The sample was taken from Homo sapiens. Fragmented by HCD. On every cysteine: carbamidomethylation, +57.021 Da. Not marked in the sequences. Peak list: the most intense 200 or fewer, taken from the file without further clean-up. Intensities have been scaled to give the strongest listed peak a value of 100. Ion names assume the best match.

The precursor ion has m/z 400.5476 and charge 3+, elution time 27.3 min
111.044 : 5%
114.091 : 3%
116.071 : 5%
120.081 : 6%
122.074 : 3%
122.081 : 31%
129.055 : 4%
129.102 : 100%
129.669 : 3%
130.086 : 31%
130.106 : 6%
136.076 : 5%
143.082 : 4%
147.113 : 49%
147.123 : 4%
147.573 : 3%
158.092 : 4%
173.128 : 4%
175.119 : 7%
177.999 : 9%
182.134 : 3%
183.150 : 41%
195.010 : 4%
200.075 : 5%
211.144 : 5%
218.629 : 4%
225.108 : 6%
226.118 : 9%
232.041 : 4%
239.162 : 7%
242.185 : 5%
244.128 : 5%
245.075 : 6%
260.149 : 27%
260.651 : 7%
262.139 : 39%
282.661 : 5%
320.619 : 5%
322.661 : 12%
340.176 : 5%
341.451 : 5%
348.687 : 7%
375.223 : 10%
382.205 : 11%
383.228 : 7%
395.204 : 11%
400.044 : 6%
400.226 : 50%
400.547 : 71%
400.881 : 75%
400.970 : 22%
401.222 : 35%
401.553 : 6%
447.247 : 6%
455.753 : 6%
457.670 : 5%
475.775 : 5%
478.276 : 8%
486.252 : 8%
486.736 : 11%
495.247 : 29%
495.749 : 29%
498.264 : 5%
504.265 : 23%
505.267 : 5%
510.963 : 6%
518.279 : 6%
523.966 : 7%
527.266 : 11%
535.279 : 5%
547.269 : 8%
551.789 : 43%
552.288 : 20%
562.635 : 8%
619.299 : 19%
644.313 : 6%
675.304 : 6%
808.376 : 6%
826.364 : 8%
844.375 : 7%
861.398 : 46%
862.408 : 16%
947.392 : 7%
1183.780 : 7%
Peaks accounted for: y1 (147.113); y2 (262.139); y3 (375.223); y4 (504.265); y5 (619.299); y7 (861.398); y8²⁺ (495.247); y9²⁺ (551.789); b2 (211.144); b6²⁺ (348.687); b9²⁺ (527.266); y1-H2O (129.102); y1-NH3 (130.086); y2-H2O (244.128); y4-H2O (486.252); y7-NH3 (844.375); y8-NH3²⁺ (486.736); b4-NH3²⁺ (218.629); b5-NH3²⁺ (282.661); b6-NH3²⁺ (340.176); b7-NH3 (808.376); a2 (183.150); prec³⁺ (400.547); internal LK (242.185); internal DE (245.075); y1-H2O iso1 (130.106); prec³⁺ iso1 (400.881); y8²⁺ iso1 (495.749); y4 iso1 (505.267); y9²⁺ iso1 (552.288); y7 iso1 (862.408)
Ranked matches: {"PLKNQDEIN[Deamidated]K": "99%"}
Modifications: deamidation on N9
Formula: C51H86N14O19
Share of listed intensity explained: 62%
Protein's organism: Homo sapiens
Measured neutral mass: 1198.621 Da